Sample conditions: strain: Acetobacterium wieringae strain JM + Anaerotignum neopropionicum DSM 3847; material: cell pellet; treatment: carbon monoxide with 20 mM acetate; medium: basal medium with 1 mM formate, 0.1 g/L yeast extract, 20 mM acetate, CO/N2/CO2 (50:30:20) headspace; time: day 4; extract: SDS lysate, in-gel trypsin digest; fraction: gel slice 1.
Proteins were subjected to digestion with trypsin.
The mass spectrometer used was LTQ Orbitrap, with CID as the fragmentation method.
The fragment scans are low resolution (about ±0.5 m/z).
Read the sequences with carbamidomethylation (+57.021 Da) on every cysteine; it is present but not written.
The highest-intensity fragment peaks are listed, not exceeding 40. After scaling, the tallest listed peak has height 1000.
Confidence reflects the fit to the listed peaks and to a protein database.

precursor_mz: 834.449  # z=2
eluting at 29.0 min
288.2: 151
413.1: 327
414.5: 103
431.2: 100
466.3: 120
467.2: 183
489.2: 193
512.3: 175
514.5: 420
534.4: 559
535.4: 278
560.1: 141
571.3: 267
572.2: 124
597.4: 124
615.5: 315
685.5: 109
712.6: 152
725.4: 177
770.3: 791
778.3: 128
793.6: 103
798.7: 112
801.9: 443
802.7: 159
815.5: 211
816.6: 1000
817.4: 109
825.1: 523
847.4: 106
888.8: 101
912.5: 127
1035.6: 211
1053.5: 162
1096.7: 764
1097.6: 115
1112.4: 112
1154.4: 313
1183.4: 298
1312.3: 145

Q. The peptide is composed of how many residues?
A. 15 amino acid residues.

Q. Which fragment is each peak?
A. 288.2 is y2; 514.5 is y4; 615.5 is y5; 815.5 is y7; 912.5 is y8; 1096.7 is y10; 1183.4 is y11; 778.3 is y14^2; 1053.5 is b10; 1154.4 is b11; 597.4 is y5-18; 712.6 is y13-18^2; 467.2 is b4-18; 1035.6 is b10-18; 825.1 is precursor-18^2; 1097.6 is y10 isotope

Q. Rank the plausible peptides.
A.
  LLEESPSPSLTPEIR (confidence 0.99)

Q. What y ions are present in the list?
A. y2, y4, y5, y7, y8, y10, y11 and y14.